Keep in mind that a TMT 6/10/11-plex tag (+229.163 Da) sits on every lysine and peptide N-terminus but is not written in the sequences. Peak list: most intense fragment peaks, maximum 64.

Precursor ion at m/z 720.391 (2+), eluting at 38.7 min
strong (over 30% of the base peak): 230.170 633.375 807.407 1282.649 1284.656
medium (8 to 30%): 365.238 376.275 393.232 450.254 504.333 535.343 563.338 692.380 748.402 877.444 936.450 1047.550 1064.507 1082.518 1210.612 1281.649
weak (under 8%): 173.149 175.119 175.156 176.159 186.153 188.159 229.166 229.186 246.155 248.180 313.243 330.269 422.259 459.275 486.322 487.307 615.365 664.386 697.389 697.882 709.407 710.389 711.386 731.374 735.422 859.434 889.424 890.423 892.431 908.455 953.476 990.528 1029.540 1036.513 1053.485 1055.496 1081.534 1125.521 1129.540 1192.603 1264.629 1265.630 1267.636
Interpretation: YGLEDEQK
Confidence in the match: 0.99
Runners-up: n/a
Formula: C58[13C]8H104N12[15N]2O21; Monoisotopic mass: 1438.7710 Da; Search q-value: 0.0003; Precursor neutral mass: 1438.767 Da; Order taken from the database: none
Interpreted peaks: 230.170 -> tag ion, 365.238 -> a1, 376.275 -> y1, 393.232 -> b1, 422.259 -> a2, 450.254 -> b2, 486.322 -> y2-H2O, 487.307 -> y2-NH3, 504.333 -> y2, 535.343 -> a3, 563.338 -> b3, 615.365 -> y3-H2O, 633.375 -> y3, 664.386 -> a4, 692.380 -> b4, 711.386 -> parent-H2O^2, 731.374 -> y4-NH3, 748.402 -> y4, 807.407 -> b5, 859.434 -> y5-H2O, 877.444 -> y5, 908.455 -> a6, 936.450 -> b6, 990.528 -> y6, 1029.540 -> y7-H2O, 1036.513 -> a7, 1047.550 -> y7, 1064.507 -> b7

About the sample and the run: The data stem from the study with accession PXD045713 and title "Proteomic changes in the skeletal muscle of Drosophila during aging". The sample material stems from Drosophila melanogaster. The sample: run type: fraction series; strain: w1118; material: thorax (skeletal muscle), male; mixed conditions: age 1 week and 8 weeks; fraction: 4. The proteins had been digested by trypsin. Which instrument and fragmentation? Orbitrap Fusion and HCD.